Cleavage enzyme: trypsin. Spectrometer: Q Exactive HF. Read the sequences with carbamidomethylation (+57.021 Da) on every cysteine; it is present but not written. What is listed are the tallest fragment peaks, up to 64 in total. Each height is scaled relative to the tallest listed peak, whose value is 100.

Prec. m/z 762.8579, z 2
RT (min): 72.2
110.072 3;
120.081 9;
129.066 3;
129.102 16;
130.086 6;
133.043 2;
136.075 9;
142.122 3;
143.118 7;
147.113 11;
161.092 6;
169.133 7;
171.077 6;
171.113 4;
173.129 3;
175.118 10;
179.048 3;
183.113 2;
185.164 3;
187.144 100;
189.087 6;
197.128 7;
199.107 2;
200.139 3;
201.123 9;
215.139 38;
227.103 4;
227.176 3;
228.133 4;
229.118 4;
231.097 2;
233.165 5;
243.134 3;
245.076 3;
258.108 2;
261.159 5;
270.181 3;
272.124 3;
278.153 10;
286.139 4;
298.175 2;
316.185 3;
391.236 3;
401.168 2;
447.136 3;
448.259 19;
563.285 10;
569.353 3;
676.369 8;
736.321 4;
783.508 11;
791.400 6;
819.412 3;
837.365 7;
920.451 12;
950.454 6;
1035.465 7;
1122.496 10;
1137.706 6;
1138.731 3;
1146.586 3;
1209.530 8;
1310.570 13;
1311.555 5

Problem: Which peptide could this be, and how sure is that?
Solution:
- TLTSSDEDIDGLMK, 0.99

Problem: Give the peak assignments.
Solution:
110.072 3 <none>;
120.081 9 <none>;
129.066 3 <none>;
129.102 16 <y1-H2O>;
130.086 6 <y1-NH3>;
133.043 2 <none>;
136.075 9 <none>;
142.122 3 <none>;
143.118 7 <int(GL-CO)>;
147.113 11 <y1>;
161.092 6 <int(TS-CO)>;
169.133 7 <none>;
171.077 6 <int(TS-H2O)>;
171.113 4 <int(GL)>;
173.129 3 <none>;
175.118 10 <none>;
179.048 3 <none>;
183.113 2 <none>;
185.164 3 <none>;
187.144 100 <a2>;
189.087 6 <int(TS)>;
197.128 7 <b2-H2O>;
199.107 2 <none>;
200.139 3 <none>;
201.123 9 <int(DI-CO)>;
215.139 38 <b2>;
227.103 4 <none>;
227.176 3 <none>;
228.133 4 <none>;
229.118 4 <int(DI)>;
231.097 2 <none>;
233.165 5 <none>;
243.134 3 <none>;
245.076 3 <int(DE)>;
258.108 2 <none>;
261.159 5 <none>;
270.181 3 <none>;
272.124 3 <none>;
278.153 10 <y2>;
286.139 4 <int(IDG)>;
298.175 2 <b3-H2O>;
316.185 3 <b3>;
391.236 3 <y3>;
401.168 2 <int(DIDG)>;
447.136 3 <int(SDED)>;
448.259 19 <y4>;
563.285 10 <y5>;
569.353 3 <none>;
676.369 8 <y6>;
736.321 4 <none>;
783.508 11 <none>;
791.400 6 <y7>;
819.412 3 <none>;
837.365 7 <none>;
920.451 12 <none>;
950.454 6 <none>;
1035.465 7 <y9>;
1122.496 10 <y10>;
1137.706 6 <none>;
1138.731 3 <none>;
1146.586 3 <none>;
1209.530 8 <y11>;
1310.570 13 <y12>;
1311.555 5 <none>

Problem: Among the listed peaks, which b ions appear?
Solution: b2 and b3.

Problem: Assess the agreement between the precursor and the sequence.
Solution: The computed m/z is 762.8585; the error is therefore -0.8 ppm.

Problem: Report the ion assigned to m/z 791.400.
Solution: The peak at m/z 791.400 is assigned to y7, which represents the last 7 residues (DIDGLMK), charge 1+.